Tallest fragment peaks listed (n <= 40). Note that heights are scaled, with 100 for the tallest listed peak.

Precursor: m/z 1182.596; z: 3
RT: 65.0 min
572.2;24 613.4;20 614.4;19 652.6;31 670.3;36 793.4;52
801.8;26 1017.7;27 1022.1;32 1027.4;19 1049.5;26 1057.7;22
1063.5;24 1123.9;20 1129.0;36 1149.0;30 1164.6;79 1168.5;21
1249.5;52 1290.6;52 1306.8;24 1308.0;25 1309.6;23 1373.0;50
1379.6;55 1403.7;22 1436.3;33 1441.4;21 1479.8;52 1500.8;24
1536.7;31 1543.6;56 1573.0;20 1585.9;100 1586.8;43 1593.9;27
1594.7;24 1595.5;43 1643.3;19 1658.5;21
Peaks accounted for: y21^2+ (1129.0); y24^2+ (1249.5); y25^2+ (1306.8); y28^2+ (1479.8); y30^2+ (1543.6); b10 (1049.5); b13 (1290.6); b14 (1403.7)
First choice: NMITGAAQM(+15.99)DGAILVVAATDGPMPQ(+0.98)THEHVLLAR
Chance of being right: 0.30
Also possible: NMITGAAQM(+15.99)DGAILVVAATDGPMPQTHEHVLLAR picked at isotope +1, probability 0.20; NM(+15.99)ITGAAQMDGAILVVAATDGPMPQ(+0.98)THEHVLLAR, probability 0.05

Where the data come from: Sample from Cutibacterium granulosum DSM 20700. The proteins had been digested by trypsin. MS/MS on Orbitrap Fusion Lumos, fragmentation by CID. Fragments were measured at unit resolution, so match them within 0.5 m/z.